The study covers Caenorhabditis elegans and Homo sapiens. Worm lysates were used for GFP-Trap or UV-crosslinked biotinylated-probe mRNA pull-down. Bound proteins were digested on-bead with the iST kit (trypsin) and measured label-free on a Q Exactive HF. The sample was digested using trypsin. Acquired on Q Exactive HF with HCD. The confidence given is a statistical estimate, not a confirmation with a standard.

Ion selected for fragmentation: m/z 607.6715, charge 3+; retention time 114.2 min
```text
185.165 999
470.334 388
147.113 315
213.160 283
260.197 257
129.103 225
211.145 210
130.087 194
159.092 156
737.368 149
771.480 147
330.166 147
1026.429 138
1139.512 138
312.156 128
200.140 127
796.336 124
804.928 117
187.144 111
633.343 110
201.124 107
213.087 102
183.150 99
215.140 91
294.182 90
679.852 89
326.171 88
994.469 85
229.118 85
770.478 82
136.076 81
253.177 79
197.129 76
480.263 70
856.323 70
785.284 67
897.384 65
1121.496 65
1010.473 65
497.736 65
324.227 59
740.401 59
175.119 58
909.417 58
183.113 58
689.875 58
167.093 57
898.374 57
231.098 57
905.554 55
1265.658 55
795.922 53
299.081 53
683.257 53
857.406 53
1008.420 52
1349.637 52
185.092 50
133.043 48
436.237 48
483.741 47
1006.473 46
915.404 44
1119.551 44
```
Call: LVETLC(cam)AEH(cam)QIPLIK (confidence 0.70)
Fragment annotation: 147.113 is y1 +K, 260.197 is y2 +I, 187.144 is y3^2 +L, 470.334 is y4 +P, 905.554 is y7 +H(cam)QI, 1265.658 is y10 +C(cam)AE, 633.343 is y10^2, 689.875 is y11^2 +L, 740.401 is y12^2 +T, 804.928 is y13^2 +E, 213.160 is b2 +LV, 129.103 is y1-H2O, 130.087 is y1-NH3, 795.922 is y13-H2O^2, 185.165 is a2, 183.150 is IP-CO internal, 197.129 is TL-H2O internal, 201.124 is VE-CO internal, 211.145 is IP internal, 213.087 is ET-H2O internal, 215.140 is TL internal, 229.118 is VE internal, 231.098 is ET internal, 312.156 is VET-H2O internal, 324.227 is IPL internal, 330.166 is VET internal, 133.043 is immonium C(cam)